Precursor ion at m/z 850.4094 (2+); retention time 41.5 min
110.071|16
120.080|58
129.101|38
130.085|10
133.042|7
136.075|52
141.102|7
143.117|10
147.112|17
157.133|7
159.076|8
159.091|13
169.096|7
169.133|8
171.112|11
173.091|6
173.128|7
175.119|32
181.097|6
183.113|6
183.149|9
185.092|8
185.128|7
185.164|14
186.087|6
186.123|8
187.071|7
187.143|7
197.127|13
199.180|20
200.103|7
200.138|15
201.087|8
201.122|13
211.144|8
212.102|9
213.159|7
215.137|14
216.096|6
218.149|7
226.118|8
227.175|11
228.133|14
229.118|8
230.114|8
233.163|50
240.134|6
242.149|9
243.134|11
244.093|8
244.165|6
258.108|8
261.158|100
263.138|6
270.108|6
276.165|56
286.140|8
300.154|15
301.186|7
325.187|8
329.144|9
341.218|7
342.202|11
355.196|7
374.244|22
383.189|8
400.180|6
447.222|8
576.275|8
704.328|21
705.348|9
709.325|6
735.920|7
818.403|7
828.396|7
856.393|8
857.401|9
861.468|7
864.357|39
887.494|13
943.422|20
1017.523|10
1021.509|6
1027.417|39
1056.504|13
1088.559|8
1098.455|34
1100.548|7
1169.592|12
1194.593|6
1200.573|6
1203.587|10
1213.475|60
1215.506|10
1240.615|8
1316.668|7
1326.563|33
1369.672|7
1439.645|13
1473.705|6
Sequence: LFIVDTFC(cam)GANADTR 0.99
PTMs: carbamidomethylation on C8 | Molecular formula: C74H114N20O24S | Theoretical neutral mass: 1698.8036 Da | Explained intensity: 31% | Backbone bonds with an ion: 7 of 14 | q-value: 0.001 | Measured neutral mass: 1698.804 Da
Fragment matches: {"120.080": "imm(F)", "133.042": "imm(C(cam))", "175.119": "y1", "233.163": "a2", "261.158": "b2", "276.165": "y2", "374.244": "b3", "576.275": "y5", "704.328": "y7", "864.357": "y8", "1326.563": "y12", "1439.645": "y13"}

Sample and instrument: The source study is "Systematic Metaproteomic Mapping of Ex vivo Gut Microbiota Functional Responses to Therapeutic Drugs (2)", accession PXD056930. The sample: organism: human gut metagenome; material: feces (ex vivo cultured gut microbiota). Proteolysis was carried out with trypsin. Fragmentation was carried out by HCD, with Orbitrap Exploris 480 as the instrument.